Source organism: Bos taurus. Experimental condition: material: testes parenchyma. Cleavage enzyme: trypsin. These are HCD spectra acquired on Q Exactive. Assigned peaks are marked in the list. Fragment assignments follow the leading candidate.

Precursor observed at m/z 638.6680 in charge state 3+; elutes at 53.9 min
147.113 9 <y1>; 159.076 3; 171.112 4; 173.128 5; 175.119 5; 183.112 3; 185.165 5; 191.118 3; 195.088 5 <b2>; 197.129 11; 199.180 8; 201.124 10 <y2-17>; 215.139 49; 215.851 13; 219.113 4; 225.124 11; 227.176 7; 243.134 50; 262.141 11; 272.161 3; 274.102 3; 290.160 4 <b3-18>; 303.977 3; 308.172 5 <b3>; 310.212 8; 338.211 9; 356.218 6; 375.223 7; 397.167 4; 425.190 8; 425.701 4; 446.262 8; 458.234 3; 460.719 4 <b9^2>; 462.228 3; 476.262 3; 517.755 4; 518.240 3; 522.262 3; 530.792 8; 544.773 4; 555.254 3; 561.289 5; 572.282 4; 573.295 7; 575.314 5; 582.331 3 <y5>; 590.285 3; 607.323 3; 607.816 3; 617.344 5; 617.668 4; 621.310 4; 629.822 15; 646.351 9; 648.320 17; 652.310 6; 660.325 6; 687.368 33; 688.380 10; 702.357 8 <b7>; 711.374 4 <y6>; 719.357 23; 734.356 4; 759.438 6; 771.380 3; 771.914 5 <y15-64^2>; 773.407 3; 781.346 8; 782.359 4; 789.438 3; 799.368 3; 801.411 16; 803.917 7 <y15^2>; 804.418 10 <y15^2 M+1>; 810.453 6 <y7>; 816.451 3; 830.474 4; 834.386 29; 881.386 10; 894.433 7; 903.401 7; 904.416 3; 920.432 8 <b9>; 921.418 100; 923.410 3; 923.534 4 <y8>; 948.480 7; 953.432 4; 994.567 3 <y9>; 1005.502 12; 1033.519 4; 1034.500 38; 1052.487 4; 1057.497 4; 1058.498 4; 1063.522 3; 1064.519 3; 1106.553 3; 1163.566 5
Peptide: HGLPPAEM[+15.9949]AALVEHINAK (confidence 90%)
Modified residues: oxidation on M8
Calculated mass: 1912.9829 Da
Precursor mass error: -0.4 ppm
Explained intensity: 11%
Bonds covered: 9 of 17
Protein: Pyridoxal phosphate homeostasis protein (PLPBP, Q3T0G5)
Organism: Bos taurus
Observed mass: 1912.982 Da
Probably mixed in: LADM[+15.9949]ALALESAR, 2+, precursor 638.83. Ions: y1 175.119, y4 462.228, y5 575.314, y6 646.351, y7 759.438, y8 830.474, y11 1163.566